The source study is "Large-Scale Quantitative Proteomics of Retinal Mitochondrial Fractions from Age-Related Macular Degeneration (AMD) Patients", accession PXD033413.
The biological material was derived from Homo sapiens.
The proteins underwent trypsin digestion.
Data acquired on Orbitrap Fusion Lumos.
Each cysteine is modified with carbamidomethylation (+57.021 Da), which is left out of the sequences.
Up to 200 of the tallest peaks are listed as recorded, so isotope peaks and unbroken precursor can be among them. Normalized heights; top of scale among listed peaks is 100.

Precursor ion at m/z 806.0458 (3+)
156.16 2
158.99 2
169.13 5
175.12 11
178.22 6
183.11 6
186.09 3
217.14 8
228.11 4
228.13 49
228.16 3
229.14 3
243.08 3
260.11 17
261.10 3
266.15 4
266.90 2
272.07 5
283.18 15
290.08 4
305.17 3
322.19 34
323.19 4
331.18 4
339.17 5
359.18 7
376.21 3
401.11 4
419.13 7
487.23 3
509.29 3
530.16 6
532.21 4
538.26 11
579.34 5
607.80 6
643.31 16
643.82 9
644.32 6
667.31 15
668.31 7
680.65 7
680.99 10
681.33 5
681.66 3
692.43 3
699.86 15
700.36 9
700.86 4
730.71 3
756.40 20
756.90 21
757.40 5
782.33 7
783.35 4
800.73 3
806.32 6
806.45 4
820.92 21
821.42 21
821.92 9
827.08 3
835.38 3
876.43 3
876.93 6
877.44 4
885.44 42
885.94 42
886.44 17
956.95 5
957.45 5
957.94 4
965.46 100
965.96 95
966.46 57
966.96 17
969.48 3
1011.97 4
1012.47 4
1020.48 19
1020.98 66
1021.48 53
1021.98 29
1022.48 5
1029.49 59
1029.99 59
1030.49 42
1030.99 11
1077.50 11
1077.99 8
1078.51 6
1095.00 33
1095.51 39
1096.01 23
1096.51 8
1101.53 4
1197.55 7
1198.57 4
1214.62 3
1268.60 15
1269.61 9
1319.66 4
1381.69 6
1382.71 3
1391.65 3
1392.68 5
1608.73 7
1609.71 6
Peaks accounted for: 175.12 is y1, 322.19 is y2, 538.26 is y4, 667.31 is y5, 782.33 is y6, 607.80 is y9²⁺, 643.31 is y10²⁺, 699.86 is y11²⁺, 756.40 is y12²⁺, 820.92 is y13²⁺, 885.44 is y14²⁺, 965.46 is y15²⁺, 1029.49 is y16²⁺, 1095.00 is y17²⁺, 228.13 is b3, 359.18 is b4, 487.23 is b5, 305.17 is y2-NH3, 1197.55 is y9-NH3, 1268.60 is y10-NH3, 876.43 is y14-H2O²⁺, 876.93 is y14-NH3²⁺, 956.95 is y15-NH3²⁺, 1020.48 is y16-H2O²⁺, 1020.98 is y16-NH3²⁺, 331.18 is a4, 260.11 is internal MQ, 272.07 is internal CE-H2O, 290.08 is internal CE, 401.11 is internal CEE-H2O, 419.13 is internal CEE, 532.21 is internal CEEL, 229.14 is b3 13C, 323.19 is y2 13C, 643.82 is y10²⁺ 13C, 644.32 is y10²⁺ 13C2, 668.31 is y5 13C, 700.36 is y11²⁺ 13C, 700.86 is y11²⁺ 13C2, 756.90 is y12²⁺ 13C, 757.40 is y12²⁺ 13C2, 821.42 is y13²⁺ 13C, 821.92 is y13²⁺ 13C2, 877.44 is y14-NH3²⁺ 13C, 885.94 is y14²⁺ 13C, 886.44 is y14²⁺ 13C2, 957.45 is y15-NH3²⁺ 13C, 965.96 is y15²⁺ 13C, 966.46 is y15²⁺ 13C2, 966.96 is y15²⁺ 13C3, 1021.48 is y16-NH3²⁺ 13C, 1021.98 is y16-NH3²⁺ 13C2, 1022.48 is y16-NH3²⁺ 13C3, 1029.99 is y16²⁺ 13C, 1030.49 is y16²⁺ 13C2, 1030.99 is y16²⁺ 13C3, 1095.51 is y17²⁺ 13C, 1096.01 is y17²⁺ 13C2, 1096.51 is y17²⁺ 13C3, 1269.61 is y10-NH3 13C
Peptide: GGLMQCEELIAYLRDESEFR 99%
Mods: only the fixed ones
Elemental formula: C103H162N28O35S2
Monoisotopic mass: 2415.1199 Da
Cleavages seen: 14 of 19
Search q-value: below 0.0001
From protein: Integrin alpha-V (ITGAV, P06756)
Species: Homo sapiens
Measured neutral mass: 2415.116 Da
Order taken from the database: G1-L3, Y12-R14, S17-E18